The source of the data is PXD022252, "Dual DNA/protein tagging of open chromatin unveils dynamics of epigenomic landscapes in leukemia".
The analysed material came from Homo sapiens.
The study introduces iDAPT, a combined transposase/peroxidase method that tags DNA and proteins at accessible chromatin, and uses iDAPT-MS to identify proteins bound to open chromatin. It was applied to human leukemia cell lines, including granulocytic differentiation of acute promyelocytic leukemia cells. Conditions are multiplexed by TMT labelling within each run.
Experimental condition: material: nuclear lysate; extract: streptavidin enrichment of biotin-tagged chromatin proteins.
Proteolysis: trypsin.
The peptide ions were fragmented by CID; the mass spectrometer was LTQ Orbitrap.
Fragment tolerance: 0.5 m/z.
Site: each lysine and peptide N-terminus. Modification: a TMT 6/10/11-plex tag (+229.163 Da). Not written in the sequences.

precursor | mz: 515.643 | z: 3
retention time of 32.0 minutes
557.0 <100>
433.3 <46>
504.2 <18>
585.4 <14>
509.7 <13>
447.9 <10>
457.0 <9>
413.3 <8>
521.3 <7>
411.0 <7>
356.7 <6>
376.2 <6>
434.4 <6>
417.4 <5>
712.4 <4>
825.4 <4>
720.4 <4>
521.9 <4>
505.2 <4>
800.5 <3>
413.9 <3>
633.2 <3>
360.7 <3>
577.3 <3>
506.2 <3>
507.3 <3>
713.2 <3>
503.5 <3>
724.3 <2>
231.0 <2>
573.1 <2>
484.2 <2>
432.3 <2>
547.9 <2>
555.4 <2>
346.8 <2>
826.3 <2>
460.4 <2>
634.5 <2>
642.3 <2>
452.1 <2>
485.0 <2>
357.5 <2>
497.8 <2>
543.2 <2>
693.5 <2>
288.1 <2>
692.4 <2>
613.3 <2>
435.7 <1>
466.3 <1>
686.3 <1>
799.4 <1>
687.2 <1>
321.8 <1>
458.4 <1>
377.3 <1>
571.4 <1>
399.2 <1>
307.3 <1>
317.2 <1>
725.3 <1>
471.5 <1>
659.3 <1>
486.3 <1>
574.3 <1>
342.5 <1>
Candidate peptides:
  HVFVLSEAGK	0.99
PTMs: only the fixed ones; Molecular formula: C66[13C]8H119N15[15N]2O18; Calculated monoisotopic mass: 1543.9128 Da; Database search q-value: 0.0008; Precursor neutral mass: 1543.907 Da
What each peak is:
ion	m/z
y1+	376.2
y2+	433.3
y3+	504.2
y4+	633.2
y5+	720.4
y5++	360.7
y6++	417.4
b4+	712.4
b5+	825.4
b5++	413.3
b6++	457.0
b7++	521.3
b8++	557.0
b6-H2O++	447.9
b9++ or a3+	585.4
parent-H2O+++	509.7
y1+ M+1	377.3
y2+ M+1	434.4
y3+ M+1	505.2
b4+ M+1	713.2
b5+ M+1	826.3